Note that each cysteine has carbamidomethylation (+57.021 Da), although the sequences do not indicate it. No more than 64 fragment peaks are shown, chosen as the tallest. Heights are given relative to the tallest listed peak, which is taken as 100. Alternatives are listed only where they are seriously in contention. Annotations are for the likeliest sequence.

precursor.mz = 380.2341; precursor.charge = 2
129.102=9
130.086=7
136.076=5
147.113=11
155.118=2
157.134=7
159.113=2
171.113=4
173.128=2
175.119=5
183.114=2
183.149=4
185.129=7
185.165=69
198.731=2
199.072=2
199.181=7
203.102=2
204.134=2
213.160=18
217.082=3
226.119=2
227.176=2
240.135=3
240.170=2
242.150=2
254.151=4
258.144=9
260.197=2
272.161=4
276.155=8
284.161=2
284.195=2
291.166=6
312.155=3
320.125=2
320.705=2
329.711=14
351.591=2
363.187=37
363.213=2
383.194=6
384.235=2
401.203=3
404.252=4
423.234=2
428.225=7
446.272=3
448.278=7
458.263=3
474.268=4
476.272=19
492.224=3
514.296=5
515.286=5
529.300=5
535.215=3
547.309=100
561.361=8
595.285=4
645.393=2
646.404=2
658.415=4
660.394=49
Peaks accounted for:
- y1-18, 129.102
- y1-17, 130.086
- y1, 147.113
- int(LA-28), 157.134
- int(LA), 185.129
- a2, 185.165
- int(SE-18), 199.072
- b2, 213.160
- int(SE), 217.082
- int(ALS-18), 254.151
- y2-18, 258.144
- int(ALS), 272.161
- y2, 276.155
- b3, 284.195
- y3, 363.187
- int(ALSE), 401.203
- y4-18, 458.263
- y4, 476.272
- y5-18, 529.300
- y5, 547.309
- y6, 660.394
Sequence: VLALSEK
Posterior probability: 0.99
Also possible: none in contention
Elemental formula: C34H62N8O11
Calculated mass: 758.4538 Da
Mass error: -0.2 ppm
Share of listed intensity explained: 71%
Cleavages seen: 6 of 6
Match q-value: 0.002
Protein match: Iron-sulfur cluster-binding protein, Rieske domain (cbdbA328, A0A916KLT0)
Protein positions: 28-34
Taxon: Dehalococcoides mccartyi
Neutral mass: 758.454 Da
Order taken from the database: none

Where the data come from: Sample origin: Dehalococcoides mccartyi CBDB1. Experimental condition: strain: CBDB1; material: cells; medium: carbonate-buffered synthetic medium with acetate, hydrogen and 1,2,3-trichlorobenzene. Peptides were generated by digestion with trypsin.